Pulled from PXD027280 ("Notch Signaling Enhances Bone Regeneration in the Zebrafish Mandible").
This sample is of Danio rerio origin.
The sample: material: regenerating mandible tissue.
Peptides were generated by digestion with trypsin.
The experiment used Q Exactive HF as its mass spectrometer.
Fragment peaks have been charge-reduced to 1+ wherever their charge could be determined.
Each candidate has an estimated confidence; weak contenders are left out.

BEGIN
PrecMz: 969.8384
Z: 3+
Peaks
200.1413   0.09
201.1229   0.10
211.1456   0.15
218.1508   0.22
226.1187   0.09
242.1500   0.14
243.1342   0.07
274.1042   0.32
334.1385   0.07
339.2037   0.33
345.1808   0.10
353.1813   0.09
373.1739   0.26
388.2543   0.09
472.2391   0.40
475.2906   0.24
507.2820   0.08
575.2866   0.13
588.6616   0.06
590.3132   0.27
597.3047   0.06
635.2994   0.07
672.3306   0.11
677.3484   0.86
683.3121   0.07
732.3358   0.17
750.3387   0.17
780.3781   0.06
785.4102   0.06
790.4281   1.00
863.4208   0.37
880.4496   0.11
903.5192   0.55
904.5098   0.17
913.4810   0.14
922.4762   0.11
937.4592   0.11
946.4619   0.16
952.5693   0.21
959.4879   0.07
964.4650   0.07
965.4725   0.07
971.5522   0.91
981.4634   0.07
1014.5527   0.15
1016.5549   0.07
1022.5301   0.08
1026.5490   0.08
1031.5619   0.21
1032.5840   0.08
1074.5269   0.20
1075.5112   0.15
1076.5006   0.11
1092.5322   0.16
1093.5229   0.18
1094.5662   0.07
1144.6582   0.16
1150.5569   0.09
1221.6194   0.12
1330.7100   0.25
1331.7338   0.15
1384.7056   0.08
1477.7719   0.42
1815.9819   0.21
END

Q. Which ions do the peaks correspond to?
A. 218.1508: y2, 388.2543: y4, 475.2906: y5, 590.3132: y6, 677.3484: y7, 790.4281: y8, 903.5192: y9, 1031.5619: y10, 1144.6582: y11, 1330.7100: y13, 1477.7719: y14, 1815.9819: y17, 274.1042: b3, 373.1739: b4, 472.2391: b5, 635.2994: b6, 750.3387: b7, 863.4208: b8, 964.4650: b9, 1092.5322: b10, 200.1413: y2-H2O, 201.1229: y2-NH3, 1014.5527: y10-NH3, 507.2820: y10-H2O++, 946.4619: b9-H2O, 1074.5269: b10-H2O, 1075.5112: b10-NH3, 211.1456: internal-PL, 226.1187: internal-QP, 242.1500: internal-LQ, 243.1342: internal-EL, 334.1385: internal-FGE, 339.2037: internal-QPL, 965.4725: b9 13C

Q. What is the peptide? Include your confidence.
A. TGDVVYDITQPLQFGELQLISDSGLAK, 99%

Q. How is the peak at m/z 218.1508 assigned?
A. It is y2 at m/z 218.1508: the last 2 residues (AK), charge 1+.

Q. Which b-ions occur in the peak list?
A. b3, b4, b5, b6, b7, b8, b9 and b10.

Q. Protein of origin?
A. Chondroitin sulfate proteoglycan 4 isoform X1 (cspg4, A0AC58IX25), residues 693 to 719.

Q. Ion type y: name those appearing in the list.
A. y2, y4, y5, y6, y7, y8, y9, y10, y11, y13, y14 and y17.